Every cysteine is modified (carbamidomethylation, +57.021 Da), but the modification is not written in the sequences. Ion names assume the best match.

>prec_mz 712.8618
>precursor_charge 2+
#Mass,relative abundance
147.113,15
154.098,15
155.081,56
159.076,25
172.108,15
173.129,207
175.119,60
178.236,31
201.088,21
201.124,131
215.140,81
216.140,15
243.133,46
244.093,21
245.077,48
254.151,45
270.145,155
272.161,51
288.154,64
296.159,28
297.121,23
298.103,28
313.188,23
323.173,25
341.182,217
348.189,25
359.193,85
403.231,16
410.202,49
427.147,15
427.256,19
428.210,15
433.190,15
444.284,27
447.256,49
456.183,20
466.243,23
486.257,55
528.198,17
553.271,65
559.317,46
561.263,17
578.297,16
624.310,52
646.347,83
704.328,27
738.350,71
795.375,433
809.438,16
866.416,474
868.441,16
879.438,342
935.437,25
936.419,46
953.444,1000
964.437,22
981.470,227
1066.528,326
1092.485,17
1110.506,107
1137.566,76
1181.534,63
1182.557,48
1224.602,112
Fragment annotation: 175.12 is y1 +R; 466.24 is y4 +YGA; 553.27 is y5 +S; 624.31 is y6 +A; 738.35 is y7 +N; 795.38 is y8 +G; 866.42 is y9 +A; 953.44 is y10 +S; 1066.53 is y11 +L; 1137.57 is y12 +A; 1224.60 is y13 +S; 201.12 is b2 +SL; 288.15 is b3 +S; 359.19 is b4 +A; 559.32 is b6 +LS; 935.44 is y10-H2O; 936.42 is y10-NH3; 270.15 is b3-H2O; 341.18 is b4-H2O; 173.13 is a2; 159.08 is internal SA; 254.15 is internal LSA-H2O; 272.16 is internal LSA
First choice: SLSALSAGNASYGAR
Estimated probability: 99%
Error: +2.4 ppm
Backbone bonds with an ion: 11 of 14
Protein match: UPF0415 protein C7orf25 homolog (LOC113500758, A0A7E5WAH8)
Position in protein: 119-133
Organism: Trichoplusia ni
Precursor neutral mass: 1423.709 Da

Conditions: Species in the dataset: Spodoptera frugiperda and Trichoplusia ni. Recorded for this sample: strain: High Five; material: cells; extract: tryptic peptides, high pH reversed-phase prefractionated; method: MaxQuant Andromeda peak list, HCD FTMS. The proteins underwent trypsin digestion. Processing: isotope clusters collapsed and converted to charge 1; other peaks left as measured.